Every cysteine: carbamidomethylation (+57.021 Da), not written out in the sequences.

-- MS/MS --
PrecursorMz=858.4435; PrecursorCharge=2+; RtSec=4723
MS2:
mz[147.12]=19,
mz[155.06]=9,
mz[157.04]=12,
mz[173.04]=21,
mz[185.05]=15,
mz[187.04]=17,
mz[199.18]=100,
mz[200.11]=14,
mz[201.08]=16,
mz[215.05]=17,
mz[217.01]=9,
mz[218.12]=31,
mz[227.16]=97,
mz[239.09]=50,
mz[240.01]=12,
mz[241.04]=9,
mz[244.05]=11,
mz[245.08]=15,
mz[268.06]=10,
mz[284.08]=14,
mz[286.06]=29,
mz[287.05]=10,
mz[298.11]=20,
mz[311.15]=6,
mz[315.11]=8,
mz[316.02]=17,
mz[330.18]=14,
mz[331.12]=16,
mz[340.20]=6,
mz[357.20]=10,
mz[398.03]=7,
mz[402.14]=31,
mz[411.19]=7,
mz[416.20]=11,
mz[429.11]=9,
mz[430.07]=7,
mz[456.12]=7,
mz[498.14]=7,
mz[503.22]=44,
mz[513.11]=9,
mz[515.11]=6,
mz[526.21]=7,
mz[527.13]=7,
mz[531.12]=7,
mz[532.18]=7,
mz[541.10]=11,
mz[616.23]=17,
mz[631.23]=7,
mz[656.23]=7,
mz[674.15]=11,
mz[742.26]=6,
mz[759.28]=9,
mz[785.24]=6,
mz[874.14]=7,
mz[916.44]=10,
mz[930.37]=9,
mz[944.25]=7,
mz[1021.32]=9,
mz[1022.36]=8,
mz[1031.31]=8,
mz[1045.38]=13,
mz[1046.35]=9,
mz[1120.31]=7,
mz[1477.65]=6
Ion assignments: y1 147.12; a2 199.18; y2-17 201.08; y2 218.12; b2 227.16; b3 298.11; y3 331.12; y4 402.14; y5 503.22; y6 616.23; y7-17 742.26; y7 759.28; y9 930.37; y10 1045.38; y10 M+1 1046.35
Top candidate: ILAEDEDGNE(+14.02)ITALAK (0.45); alternatively ILAE(+14.02)DEDGNEITALAK (0.10); alternatively ILAEDE(+14.02)DGNEITALAK (0.10); alternatively ILAEDED(+14.02)GNEITALAK (0.10)
Precursor neutral mass: 1714.872 Da

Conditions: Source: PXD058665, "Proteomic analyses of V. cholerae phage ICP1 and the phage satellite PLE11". Organisms in this study: Vibrio cholerae O1 biovar El Tor str. N16961 and Vibrio phage ICP1_2006_E. Digestion protease: trypsin. Instrument = Orbitrap Fusion Lumos; fragmentation = HCD. Fragment m/z values are accurate only to about 0.5.